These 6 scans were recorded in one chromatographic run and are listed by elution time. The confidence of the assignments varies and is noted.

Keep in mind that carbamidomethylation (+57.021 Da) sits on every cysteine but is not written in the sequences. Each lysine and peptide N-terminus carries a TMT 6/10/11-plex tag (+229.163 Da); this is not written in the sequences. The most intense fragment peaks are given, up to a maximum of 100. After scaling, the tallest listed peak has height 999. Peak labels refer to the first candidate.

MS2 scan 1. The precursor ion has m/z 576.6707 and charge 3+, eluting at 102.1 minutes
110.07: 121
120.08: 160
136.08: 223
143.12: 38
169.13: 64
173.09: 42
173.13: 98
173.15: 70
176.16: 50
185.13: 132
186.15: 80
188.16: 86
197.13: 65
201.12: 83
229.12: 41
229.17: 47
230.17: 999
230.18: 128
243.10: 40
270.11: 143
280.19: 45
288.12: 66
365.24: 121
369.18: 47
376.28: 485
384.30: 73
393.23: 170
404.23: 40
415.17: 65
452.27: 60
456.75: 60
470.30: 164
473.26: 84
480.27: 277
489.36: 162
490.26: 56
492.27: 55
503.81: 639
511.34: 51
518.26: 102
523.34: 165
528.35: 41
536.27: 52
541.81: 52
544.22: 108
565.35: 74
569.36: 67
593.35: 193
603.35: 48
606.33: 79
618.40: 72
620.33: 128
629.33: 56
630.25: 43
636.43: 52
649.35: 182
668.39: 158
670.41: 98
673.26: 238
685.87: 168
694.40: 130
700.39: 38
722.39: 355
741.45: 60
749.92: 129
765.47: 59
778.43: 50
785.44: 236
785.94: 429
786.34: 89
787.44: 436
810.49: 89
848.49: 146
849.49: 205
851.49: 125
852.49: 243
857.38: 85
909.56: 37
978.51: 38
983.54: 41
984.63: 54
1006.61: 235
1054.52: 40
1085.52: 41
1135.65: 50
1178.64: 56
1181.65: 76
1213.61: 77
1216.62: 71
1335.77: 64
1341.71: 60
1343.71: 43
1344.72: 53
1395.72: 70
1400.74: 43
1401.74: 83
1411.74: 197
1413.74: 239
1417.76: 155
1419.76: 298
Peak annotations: no ion series assigned
Peptide matches: none found

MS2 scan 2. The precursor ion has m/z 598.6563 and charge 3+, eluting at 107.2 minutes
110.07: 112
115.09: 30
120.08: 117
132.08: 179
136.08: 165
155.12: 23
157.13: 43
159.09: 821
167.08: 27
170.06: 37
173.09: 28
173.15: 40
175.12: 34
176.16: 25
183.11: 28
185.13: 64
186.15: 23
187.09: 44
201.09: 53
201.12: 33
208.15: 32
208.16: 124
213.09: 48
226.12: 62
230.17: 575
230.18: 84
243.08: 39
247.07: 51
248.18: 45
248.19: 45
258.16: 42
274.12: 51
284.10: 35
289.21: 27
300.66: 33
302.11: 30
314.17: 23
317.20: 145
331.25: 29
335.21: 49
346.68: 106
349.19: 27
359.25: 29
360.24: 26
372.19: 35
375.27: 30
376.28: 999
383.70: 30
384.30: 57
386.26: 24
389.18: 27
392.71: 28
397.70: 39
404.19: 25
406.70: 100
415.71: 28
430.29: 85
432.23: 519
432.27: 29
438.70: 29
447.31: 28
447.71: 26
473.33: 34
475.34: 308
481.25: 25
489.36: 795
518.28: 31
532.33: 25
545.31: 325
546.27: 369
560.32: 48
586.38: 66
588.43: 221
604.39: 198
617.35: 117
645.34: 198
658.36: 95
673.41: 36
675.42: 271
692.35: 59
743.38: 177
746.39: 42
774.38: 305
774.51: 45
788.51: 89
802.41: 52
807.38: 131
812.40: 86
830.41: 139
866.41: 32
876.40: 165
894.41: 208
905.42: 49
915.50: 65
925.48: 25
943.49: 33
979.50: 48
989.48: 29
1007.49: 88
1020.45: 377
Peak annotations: 376.28 y1 | 489.36 y2 | 588.43 y3 | 774.51 y4 | 317.20 b1 | 432.23 b2 | 546.27 b3 | 645.34 b4 | 774.38 b5 | 905.42 b6 | 1020.45 b7 | 359.25 y1-NH3 | 289.21 a1 | 518.28 a3 | 617.35 a4 | 746.39 a5 | 247.07 MD internal | 274.12 DW-CO internal | 302.11 DW internal | 159.09 W immonium | 230.17 whole tag
Peptide matches:
1. SN[Deamidated]NVEMDWVLK (prob. 0.95)

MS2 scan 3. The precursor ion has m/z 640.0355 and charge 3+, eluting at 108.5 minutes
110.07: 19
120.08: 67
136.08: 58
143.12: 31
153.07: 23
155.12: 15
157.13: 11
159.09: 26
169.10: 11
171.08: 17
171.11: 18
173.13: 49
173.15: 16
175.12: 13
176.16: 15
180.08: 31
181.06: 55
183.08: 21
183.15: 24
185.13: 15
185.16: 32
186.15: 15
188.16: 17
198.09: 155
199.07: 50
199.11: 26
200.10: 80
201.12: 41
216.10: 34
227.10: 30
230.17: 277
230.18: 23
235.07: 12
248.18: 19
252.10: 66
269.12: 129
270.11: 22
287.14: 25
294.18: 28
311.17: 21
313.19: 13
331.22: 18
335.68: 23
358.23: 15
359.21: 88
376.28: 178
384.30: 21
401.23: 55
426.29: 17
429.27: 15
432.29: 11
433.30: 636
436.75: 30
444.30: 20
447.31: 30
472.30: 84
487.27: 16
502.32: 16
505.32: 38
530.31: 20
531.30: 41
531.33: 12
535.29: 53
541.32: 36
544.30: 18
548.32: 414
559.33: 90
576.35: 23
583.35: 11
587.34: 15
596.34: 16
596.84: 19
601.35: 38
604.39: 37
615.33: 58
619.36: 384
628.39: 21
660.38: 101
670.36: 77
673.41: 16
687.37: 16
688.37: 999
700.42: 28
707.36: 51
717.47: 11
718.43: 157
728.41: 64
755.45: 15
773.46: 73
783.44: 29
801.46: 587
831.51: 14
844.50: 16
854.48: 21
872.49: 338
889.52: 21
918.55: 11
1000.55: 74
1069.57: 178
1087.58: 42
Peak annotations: 376.28 y1 | 433.30 y2 | 548.32 y3 | 619.36 y4 | 718.43 y5 | 831.51 y6 | 918.55 y7 | 359.21 b1 | 472.30 b2 | 559.33 b3 | 688.37 b4 | 801.46 b5 | 872.49 b6 | 1000.55 b7 | 1087.58 b8 | 530.31 y3-H2O | 531.30 y3-NH3 | 601.35 y4-H2O | 541.32 b3-H2O | 670.36 b4-H2O | 783.44 b5-H2O | 854.48 b6-H2O | 1069.57 b8-H2O | 331.22 a1 | 444.30 a2 | 531.33 a3 | 660.38 a4 | 773.46 a5 | 844.50 a6 | 143.12 VA-CO internal | 157.13 IA-CO internal | 171.11 VA internal | 173.13 LS-CO internal | 185.13 IA internal | 198.09 QS-H2O internal | 200.10 AQ internal | 201.12 LS internal | 216.10 QS internal | 269.12 AQS-H2O internal | 287.14 AQS internal | 313.19 IAQ internal | 230.17 whole tag
Peptide matches:
1. ELSEIAQSIVAN[Deamidated]GK (prob. 0.99)

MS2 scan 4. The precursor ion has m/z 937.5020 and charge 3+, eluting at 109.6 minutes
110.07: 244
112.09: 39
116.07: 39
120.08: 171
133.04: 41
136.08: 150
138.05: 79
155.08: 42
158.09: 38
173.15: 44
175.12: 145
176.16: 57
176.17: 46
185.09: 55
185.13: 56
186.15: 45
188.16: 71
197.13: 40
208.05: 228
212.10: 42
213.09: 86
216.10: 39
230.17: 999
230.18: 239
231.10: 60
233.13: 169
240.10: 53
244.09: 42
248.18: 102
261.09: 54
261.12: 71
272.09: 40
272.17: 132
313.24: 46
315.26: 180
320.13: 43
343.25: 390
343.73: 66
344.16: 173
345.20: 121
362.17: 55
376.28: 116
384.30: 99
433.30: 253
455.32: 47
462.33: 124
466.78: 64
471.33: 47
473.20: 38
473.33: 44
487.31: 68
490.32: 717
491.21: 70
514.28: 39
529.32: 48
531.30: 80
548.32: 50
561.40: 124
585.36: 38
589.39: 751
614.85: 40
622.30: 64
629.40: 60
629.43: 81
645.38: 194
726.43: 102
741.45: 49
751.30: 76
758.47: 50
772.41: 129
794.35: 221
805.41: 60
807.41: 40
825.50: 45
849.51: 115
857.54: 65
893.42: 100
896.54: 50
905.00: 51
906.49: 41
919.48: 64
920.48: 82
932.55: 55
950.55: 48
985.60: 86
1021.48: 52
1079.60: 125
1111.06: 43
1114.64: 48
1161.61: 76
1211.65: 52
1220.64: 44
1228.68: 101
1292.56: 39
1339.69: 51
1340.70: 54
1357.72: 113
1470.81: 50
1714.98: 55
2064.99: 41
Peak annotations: 175.12 y1 | 272.17 y2 | 629.43 y3 | 758.47 y4 | 857.54 y5 | 985.60 y6 | 1114.64 y7 | 1228.68 y8 | 614.85 y8 2+ | 1357.72 y9 | 1470.81 y10 | 1111.06 y16 2+ | 343.25 b1 | 490.32 b2 | 589.39 b3 | 849.51 b5 | 950.55 b6 | 1079.60 b7 | 1339.69 b9 | 158.09 y1-NH3 | 741.45 y4-NH3 | 1211.65 y8-NH3 | 1340.70 y9-NH3 | 932.55 b6-H2O | 315.26 a1 | 462.33 a2 | 561.40 a3 | 344.16 PYT-H2O internal | 362.17 PYT internal | 491.21 PYTE internal | 751.30 PYTEME internal | 112.09 R-NH3 immonium | 120.08 F immonium | 136.08 Y immonium | 230.17 whole tag
Peptide matches:
1. LFVPYTEMEIENEQVEKPR via the M+1 peak (prob. 0.99)

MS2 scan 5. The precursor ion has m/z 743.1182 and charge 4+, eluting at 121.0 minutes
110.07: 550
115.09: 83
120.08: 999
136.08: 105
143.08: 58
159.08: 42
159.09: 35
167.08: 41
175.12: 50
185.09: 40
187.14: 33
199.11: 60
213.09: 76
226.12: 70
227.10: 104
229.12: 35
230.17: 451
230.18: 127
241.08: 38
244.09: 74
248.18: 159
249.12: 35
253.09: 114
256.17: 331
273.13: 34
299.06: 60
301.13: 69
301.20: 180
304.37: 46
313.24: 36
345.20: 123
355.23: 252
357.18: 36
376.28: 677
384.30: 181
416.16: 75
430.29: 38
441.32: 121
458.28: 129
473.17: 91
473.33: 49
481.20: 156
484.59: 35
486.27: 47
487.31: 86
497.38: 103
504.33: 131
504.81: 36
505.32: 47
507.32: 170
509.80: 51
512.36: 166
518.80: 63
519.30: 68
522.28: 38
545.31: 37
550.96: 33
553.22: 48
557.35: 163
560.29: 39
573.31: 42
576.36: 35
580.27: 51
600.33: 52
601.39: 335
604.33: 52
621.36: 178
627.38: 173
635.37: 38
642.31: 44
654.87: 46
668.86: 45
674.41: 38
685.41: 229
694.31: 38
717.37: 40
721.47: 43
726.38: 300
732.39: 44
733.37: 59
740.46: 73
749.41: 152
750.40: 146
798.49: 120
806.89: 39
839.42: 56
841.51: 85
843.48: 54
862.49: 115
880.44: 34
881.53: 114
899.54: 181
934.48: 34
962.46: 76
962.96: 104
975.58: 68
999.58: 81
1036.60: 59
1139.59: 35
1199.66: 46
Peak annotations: 376.28 y1 | 507.32 y2 | 621.36 y3 | 750.40 y4 | 345.20 b1 | 458.28 b2 | 557.35 b3 | 685.41 b4 | 798.49 b5 | 899.54 b6 | 1036.60 b7 | 518.80 b7 2+ | 1199.66 b8 | 600.33 b8 2+ | 668.86 b9 2+ | 726.38 b10 2+ | 484.59 b10 3+ | 839.42 b12 2+ | 962.46 b14 2+ | 604.33 y3-NH3 | 732.39 y4-H2O | 733.37 y4-NH3 | 880.44 y5-NH3 | 881.53 b6-H2O | 509.80 b7-H2O 2+ | 717.37 b10-H2O 2+ | 430.29 a2 | 185.09 DP-CO internal | 199.11 PE-CO internal | 213.09 DP internal | 227.10 PE internal | 244.09 EN internal | 253.09 HD internal | 273.13 HY-CO internal | 301.13 HY internal | 416.16 YHD internal | 473.17 DPEM internal | 553.22 HYHD internal | 110.07 H immonium | 120.08 F immonium | 136.08 Y immonium | 230.17 whole tag | 519.30 b7 2+ isotope | 962.96 b14 2+ isotope
Peptide matches:
1. DLVQLTHYHDPEMDFFENMK via the M+2 peak (prob. 0.99)

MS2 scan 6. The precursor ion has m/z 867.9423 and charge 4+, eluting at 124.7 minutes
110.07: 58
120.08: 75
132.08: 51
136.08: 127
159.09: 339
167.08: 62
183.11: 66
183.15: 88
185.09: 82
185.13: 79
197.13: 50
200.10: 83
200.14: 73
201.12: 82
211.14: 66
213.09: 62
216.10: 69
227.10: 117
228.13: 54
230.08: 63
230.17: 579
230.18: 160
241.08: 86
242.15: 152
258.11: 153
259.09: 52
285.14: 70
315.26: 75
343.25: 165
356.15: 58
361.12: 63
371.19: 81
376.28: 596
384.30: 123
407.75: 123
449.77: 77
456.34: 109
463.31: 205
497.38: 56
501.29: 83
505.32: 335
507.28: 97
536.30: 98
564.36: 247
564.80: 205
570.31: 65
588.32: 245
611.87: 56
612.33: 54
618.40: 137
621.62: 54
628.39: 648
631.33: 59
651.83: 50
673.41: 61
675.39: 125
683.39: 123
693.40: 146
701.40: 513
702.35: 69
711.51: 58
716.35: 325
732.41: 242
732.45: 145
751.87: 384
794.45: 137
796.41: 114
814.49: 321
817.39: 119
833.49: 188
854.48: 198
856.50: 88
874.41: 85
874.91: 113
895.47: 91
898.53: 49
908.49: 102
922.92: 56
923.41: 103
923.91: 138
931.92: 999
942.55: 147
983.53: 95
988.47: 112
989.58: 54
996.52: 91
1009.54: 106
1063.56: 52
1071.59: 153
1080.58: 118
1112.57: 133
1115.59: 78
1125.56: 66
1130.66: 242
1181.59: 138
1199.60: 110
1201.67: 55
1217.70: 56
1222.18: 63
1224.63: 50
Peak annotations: 376.28 y1 | 463.31 y2 | 564.36 y3 | 693.40 y4 | 794.45 y5 | 908.49 y6 | 1009.54 y7 | 1080.58 y8 | 343.25 b1 | 456.34 b2 | 898.53 b6 | 449.77 b6 2+ | 507.28 b7 2+ | 564.80 b8 2+ | 651.83 b10 2+ | 716.35 b11 2+ | 751.87 b12 2+ | 817.39 b13 2+ | 874.41 b14 2+ | 931.92 b15 2+ | 988.47 b16 2+ | 675.39 y4-H2O | 922.92 b15-H2O 2+ | 923.41 b15-NH3 2+ | 315.26 a1 | 361.12 MND internal | 230.17 whole tag | 874.91 b14 2+ isotope | 923.91 b15-NH3 2+ isotope
Peptide matches:
1. ILGRNDDDSSEAMNDILAQVATNTETSK via the M+2 peak (prob. 0.99)

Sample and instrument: This sample is of Homo sapiens origin. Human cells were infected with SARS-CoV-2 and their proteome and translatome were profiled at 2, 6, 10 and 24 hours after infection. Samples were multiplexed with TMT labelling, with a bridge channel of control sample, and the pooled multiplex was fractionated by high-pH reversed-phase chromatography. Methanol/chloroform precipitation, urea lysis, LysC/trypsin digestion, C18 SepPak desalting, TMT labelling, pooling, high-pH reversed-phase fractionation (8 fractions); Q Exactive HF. Sample conditions: run type: fraction series; material: cells; fraction: 4. Digested with trypsin. The measurements used Q Exactive HF as the mass spectrometer and HCD for fragmentation.